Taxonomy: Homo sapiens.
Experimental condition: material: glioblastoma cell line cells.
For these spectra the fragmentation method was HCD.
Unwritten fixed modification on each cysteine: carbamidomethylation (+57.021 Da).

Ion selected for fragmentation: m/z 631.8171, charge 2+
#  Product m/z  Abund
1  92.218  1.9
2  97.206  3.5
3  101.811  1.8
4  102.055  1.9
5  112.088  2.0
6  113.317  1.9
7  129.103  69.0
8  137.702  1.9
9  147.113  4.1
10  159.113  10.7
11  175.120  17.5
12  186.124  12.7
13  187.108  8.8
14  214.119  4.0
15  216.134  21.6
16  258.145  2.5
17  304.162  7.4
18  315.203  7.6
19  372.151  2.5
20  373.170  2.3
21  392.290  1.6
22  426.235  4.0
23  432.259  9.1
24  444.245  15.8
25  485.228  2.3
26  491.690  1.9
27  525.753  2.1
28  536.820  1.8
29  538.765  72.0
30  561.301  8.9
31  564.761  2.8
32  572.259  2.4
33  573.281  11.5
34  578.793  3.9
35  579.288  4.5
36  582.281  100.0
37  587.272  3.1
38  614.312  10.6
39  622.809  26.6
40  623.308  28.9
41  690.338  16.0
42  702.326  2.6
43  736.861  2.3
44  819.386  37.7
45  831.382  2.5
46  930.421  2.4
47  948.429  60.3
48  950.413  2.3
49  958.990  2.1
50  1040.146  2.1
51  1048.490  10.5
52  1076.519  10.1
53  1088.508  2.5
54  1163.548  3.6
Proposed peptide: VSKEEEEKER
Match confidence: very strong, 99%
Modifications: none
Calculated mass: 1261.6150 Da
Protein match: Ribonucleoside-diphosphate reductase large subunit (RRM1, P23921)
Residues: 763-772
Organism: Homo sapiens
Precursor neutral mass: 1261.620 Da
Stretches of unproven order: none
Peak annotations: 102.055 = E immonium, 112.088 = R-NH3 immonium, 159.113 = a(2), 175.120 = y(1), 187.108 = b(2), 216.134 = int(SK), 258.145 = int(KE), 304.162 = y(2), 315.203 = b(3), 426.235 = b(4)-H2O, 432.259 = y(3), 444.245 = b(4), 538.765 = y(8)++, 561.301 = y(4), 573.281 = b(5), 582.281 = y(9)++, 622.809 = precursor-H2O++, 623.308 = precursor-NH3++, 690.338 = y(5), 702.326 = b(6), 819.386 = y(6), 831.382 = b(7), 930.421 = y(7)-H2O, 948.429 = y(7), 1076.519 = y(8), 1088.508 = b(9), 1163.548 = y(9)